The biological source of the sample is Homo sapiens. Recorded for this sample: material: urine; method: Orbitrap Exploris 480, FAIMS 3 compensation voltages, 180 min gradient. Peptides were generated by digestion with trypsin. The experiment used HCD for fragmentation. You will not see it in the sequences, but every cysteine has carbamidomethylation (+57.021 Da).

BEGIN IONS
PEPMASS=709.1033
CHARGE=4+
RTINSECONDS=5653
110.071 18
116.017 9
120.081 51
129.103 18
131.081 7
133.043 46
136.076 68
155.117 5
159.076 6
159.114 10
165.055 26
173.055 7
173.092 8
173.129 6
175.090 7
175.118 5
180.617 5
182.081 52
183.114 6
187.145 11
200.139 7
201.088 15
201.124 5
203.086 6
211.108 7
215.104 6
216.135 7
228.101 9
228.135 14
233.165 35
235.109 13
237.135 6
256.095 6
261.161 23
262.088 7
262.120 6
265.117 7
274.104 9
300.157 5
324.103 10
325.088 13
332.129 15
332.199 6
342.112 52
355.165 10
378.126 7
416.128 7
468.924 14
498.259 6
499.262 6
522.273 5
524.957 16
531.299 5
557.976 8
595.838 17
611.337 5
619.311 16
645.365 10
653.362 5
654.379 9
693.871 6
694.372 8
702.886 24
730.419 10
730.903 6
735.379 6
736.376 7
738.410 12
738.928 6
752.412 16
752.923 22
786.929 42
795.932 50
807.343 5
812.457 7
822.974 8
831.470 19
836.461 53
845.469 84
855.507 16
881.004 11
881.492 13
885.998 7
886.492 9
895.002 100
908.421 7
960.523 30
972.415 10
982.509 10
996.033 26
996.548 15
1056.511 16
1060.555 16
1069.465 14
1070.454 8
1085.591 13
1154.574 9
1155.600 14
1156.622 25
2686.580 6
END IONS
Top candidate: TIDRLAGKPTHVN(deam)VSVVMAEVDGTCY [98%]
Error: +1.9 ppm; Intensity explained: 57%; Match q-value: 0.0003; From protein: Isoform 1 of Immunoglobulin heavy constant alpha 1 (IGHA1, P01876-1)
Peaks accounted for: 110.071 imm(H); 131.081 internal GT-CO; 133.043 imm(C(cam)); 136.076 imm(Y); 159.076 internal GT; 173.055 internal DG; 173.092 internal AE-CO; 175.090 internal MA-CO; 182.081 y1; 187.145 a2; 201.088 internal AE; 203.086 internal MA; 215.104 internal VN(deam); 237.135 internal HV; 256.095 internal DGT-H2O; 262.088 internal TC; 274.104 internal DGT; 300.157 internal AEV; 324.103 y2-H2O; 332.129 internal MAE; 342.112 y2; 468.924 b13+++; 595.838 b11++; 645.365 b12++; 653.362 b6-NH3; 693.871 b13-H2O++; 694.372 b13-NH3++; 702.886 b13++; 752.412 b14++; 786.929 b15-H2O++; 795.932 b15++; 836.461 b16-H2O++; 845.469 b16++; 855.507 b8; 885.998 b17-H2O++; 886.492 b17-NH3++; 895.002 b17++; 960.523 b18++; 996.033 b19++; 1060.555 b20++